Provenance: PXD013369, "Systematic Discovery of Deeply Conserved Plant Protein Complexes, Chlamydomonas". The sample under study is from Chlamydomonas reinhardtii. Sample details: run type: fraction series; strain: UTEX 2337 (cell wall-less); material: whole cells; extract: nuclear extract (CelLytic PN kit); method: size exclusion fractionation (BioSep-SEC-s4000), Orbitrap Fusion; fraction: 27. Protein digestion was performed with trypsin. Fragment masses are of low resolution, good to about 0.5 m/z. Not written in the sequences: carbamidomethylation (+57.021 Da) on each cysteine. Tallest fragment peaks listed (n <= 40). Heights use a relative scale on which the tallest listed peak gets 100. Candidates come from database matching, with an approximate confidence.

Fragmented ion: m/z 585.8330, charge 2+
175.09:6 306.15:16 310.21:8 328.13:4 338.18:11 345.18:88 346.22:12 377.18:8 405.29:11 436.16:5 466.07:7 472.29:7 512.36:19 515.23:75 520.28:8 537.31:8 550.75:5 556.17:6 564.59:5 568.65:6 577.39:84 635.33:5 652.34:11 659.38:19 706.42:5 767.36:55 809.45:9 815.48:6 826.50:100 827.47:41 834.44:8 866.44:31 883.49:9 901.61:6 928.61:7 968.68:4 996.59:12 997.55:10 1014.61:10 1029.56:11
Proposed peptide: RLIEAGADGLR, very strong
Modified residues: none | Chemical formula: C49H87N17O16 | Mass error: -0.2 ppm | Backbone bonds with an ion: 6 of 10 | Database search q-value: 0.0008 | Source protein: Inosine-5'-monophosphate dehydrogenase (CHLRE_14g614300v5, A8JAP7) | Order not shown by the fragments: I3-E4, A5-D8
Marked peaks:
  175.09 y1+
  345.18 y3+
  512.36 b4+
  659.38 y7+
  809.45 b8-NH3+
  826.50 b8+
  827.47 b8+ isotope
  866.44 b9-NH3+
  883.49 b9+
  901.61 y9+
  968.68 a10+
  996.59 b10+
  1014.61 y10+